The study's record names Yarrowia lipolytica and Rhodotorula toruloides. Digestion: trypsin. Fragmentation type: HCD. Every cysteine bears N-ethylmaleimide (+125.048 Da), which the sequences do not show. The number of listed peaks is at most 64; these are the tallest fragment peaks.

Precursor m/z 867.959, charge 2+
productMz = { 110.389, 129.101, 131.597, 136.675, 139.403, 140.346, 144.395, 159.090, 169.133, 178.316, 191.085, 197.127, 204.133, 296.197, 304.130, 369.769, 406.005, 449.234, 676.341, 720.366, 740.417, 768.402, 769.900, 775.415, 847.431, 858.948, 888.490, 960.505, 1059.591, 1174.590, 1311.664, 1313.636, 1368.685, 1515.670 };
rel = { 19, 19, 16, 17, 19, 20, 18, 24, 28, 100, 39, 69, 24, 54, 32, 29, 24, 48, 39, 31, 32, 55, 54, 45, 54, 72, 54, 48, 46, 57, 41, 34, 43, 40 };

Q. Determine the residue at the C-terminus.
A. K = lysine.

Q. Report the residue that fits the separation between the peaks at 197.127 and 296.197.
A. With a residue mass of 99.068, valine (V) matches the gap of 99.070.

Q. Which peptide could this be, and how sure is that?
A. PVVAGHDVIAQAQSGTGK
Confidence: 0.99

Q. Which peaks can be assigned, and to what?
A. y2 = 204.133; y5 = 449.234; y9 = 847.431; y10 = 960.505; y11 = 1059.591; y12 = 1174.590; y13 = 1311.664; y14 = 1368.685; y15^2 = 720.366; y16^2 = 769.900; b2 = 197.127; b3 = 296.197; b7 = 676.341; b8 = 775.415; b9 = 888.490; y1-18 = 129.101; a2 = 169.133; prec-18^2 = 858.948

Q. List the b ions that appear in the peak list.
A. b2, b3, b7, b8 and b9.

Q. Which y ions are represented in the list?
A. y2, y5, y9, y10, y11, y12, y13, y14, y15 and y16.

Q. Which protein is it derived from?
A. ATP-dependent RNA helicase eIF4A (RHTO0S_18e01772g, A0A061BKP0, Rhodotorula toruloides), residues 76 to 93; the same sequence is also encoded elsewhere (other genes: 2).

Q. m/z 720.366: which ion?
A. At m/z 720.366: y15^2, corresponding to the last 15 residues (AGHDVIAQAQSGTGK), charge 2+.